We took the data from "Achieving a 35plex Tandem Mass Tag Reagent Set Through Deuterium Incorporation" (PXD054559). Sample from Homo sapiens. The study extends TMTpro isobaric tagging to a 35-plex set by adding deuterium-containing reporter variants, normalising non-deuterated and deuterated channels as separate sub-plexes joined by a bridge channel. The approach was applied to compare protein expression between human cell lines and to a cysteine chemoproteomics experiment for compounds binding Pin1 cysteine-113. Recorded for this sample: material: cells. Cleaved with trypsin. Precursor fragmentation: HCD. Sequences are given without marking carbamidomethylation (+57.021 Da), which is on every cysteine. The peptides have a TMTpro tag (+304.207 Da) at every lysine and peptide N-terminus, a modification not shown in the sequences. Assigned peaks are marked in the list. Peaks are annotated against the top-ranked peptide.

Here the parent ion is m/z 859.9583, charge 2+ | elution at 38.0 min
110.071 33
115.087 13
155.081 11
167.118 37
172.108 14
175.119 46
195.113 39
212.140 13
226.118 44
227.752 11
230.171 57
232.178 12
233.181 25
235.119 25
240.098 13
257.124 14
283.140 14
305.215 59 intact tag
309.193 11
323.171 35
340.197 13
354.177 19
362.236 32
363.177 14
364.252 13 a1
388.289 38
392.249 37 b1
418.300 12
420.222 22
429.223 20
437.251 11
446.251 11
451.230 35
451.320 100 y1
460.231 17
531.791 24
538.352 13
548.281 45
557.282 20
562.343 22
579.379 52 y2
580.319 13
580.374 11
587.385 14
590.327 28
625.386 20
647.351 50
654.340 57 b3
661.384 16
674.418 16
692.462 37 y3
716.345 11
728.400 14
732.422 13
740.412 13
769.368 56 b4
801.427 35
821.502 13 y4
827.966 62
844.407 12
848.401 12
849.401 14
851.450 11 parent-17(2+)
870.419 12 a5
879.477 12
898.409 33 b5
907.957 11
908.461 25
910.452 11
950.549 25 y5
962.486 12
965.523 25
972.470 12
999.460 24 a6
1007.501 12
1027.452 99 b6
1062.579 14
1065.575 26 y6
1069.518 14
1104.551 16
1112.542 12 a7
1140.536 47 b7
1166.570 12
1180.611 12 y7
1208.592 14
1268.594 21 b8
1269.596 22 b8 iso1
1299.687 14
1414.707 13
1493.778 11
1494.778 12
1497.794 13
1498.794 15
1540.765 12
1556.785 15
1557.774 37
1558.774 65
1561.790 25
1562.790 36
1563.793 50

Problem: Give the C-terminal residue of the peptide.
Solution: K (lysine).

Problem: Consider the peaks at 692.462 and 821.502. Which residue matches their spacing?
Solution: Observed 129.040, residue mass 129.043, matched to glutamate (E).

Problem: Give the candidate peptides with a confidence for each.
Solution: SFDDEEIQK
Assignment confidence: confident
Could also be: n/a

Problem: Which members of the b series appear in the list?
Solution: b1, b3, b4, b5, b6, b7 and b8.

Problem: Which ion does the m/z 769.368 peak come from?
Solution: At m/z 769.368: b4, corresponding to the first 4 residues (SFDD), charge 1+.

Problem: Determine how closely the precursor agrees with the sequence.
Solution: By calculation the m/z is 859.9583, which means an error of 0.0 ppm.

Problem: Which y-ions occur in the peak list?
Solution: y1, y2, y3, y4, y5, y6 and y7.